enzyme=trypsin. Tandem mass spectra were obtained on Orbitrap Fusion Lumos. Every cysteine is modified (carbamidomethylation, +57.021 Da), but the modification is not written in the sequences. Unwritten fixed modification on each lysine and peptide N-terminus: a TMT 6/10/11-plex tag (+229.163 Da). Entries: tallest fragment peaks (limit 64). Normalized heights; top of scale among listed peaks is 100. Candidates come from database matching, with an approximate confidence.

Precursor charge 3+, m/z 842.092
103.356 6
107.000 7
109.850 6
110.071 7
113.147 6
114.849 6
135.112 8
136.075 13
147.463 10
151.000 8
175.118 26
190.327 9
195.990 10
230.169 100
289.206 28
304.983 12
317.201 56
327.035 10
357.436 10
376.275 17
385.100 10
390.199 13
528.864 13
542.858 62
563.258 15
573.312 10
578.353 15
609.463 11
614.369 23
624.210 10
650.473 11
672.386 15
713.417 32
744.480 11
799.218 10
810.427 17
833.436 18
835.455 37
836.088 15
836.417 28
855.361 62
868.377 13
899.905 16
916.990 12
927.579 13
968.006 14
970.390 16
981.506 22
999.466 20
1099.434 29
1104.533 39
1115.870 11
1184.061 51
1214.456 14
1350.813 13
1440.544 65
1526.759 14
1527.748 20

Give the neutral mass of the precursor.
2523.254 Da, found by subtracting 1.00728 from the m/z and multiplying the difference by 3.

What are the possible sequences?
{"SPLSLKPEDEDYEVCER": "99%"}

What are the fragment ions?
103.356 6 unknown
107.000 7 unknown
109.850 6 unknown
110.071 7 unknown
113.147 6 unknown
114.849 6 unknown
135.112 8 unknown
136.075 13 imm. Y
147.463 10 unknown
151.000 8 unknown
175.118 26 y1
190.327 9 unknown
195.990 10 unknown
230.169 100 tag ion
289.206 28 a1
304.983 12 unknown
317.201 56 b1
327.035 10 unknown
357.436 10 unknown
376.275 17 unknown
385.100 10 unknown
390.199 13 unknown
528.864 13 unknown
542.858 62 b6^2+
563.258 15 y4
573.312 10 unknown
578.353 15 unknown
609.463 11 unknown
614.369 23 b4
624.210 10 unknown
650.473 11 unknown
672.386 15 unknown
713.417 32 b9^2+
744.480 11 unknown
799.218 10 unknown
810.427 17 unknown
833.436 18 unknown
835.455 37 b11^2+
836.088 15 parent-H2O^3+
836.417 28 parent-NH3^3+
855.361 62 y6
868.377 13 unknown
899.905 16 unknown
916.990 12 b12^2+
927.579 13 unknown
968.006 14 unknown
970.390 16 y7
981.506 22 b13^2+
999.466 20 y14^2+
1099.434 29 y8
1104.533 39 y16^2+
1115.870 11 unknown
1184.061 51 unknown
1214.456 14 y9
1350.813 13 unknown
1440.544 65 y11
1526.759 14 unknown
1527.748 20 unknown